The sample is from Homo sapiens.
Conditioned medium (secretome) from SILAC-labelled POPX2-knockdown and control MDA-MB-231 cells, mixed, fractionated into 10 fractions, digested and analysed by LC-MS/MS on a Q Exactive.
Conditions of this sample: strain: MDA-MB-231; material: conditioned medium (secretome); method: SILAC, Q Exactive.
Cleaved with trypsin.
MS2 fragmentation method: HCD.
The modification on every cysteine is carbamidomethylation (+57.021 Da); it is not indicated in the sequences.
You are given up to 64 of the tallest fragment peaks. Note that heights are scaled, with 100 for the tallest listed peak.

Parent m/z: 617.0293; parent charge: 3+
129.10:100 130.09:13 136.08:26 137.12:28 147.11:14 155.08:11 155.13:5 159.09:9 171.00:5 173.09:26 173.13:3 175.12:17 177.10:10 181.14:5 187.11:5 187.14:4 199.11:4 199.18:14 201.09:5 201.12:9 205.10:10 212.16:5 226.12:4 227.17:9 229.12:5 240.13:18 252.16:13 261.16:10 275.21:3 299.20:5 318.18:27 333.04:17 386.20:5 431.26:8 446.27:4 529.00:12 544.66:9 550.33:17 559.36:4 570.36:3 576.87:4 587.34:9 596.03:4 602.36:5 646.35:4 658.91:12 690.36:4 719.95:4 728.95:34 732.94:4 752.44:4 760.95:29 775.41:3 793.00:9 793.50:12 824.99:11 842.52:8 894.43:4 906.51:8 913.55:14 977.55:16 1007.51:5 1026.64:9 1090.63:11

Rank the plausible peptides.
AEKGFLLLASLRQM(+15.99)KK
Estimated probability: 99%
Next best: none close

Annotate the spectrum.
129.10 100 y1-H2O+
130.09 13 y1-NH3+
136.08 26 unknown
137.12 28 unknown
147.11 14 y1+
155.08 11 unknown
155.13 5 unknown
159.09 9 unknown
171.00 5 unknown
173.09 26 a2+
173.13 3 unknown
175.12 17 unknown
177.10 10 unknown
181.14 5 unknown
187.11 5 unknown
187.14 4 unknown
199.11 4 unknown
199.18 14 unknown
201.09 5 b2+
201.12 9 unknown
205.10 10 unknown
212.16 5 unknown
226.12 4 unknown
227.17 9 unknown
229.12 5 unknown
240.13 18 unknown
252.16 13 unknown
261.16 10 unknown
275.21 3 y2+
299.20 5 unknown
318.18 27 internal-GFL
333.04 17 unknown
386.20 5 b4+
431.26 8 internal-GFLL
446.27 4 internal-KGFL
529.00 12 unknown
544.66 9 unknown
550.33 17 y14+++
559.36 4 unknown
570.36 3 y10-CH4SO++
576.87 4 unknown
587.34 9 unknown
596.03 4 unknown
602.36 5 y10++
646.35 4 b6+
658.91 12 y11++
690.36 4 unknown
719.95 4 unknown
728.95 34 y13-CH4SO++
732.94 4 unknown
752.44 4 y13-NH3++
760.95 29 y13++
775.41 3 unknown
793.00 9 y14-CH4SO++
793.50 12 y14-CH4SO++ 13C
824.99 11 y14++
842.52 8 y7-CH4SO+
894.43 4 unknown
906.51 8 y7+
913.55 14 y8-CH4SO+
977.55 16 y8+
1007.51 5 unknown
1026.64 9 y9-CH4SO+
1090.63 11 y9+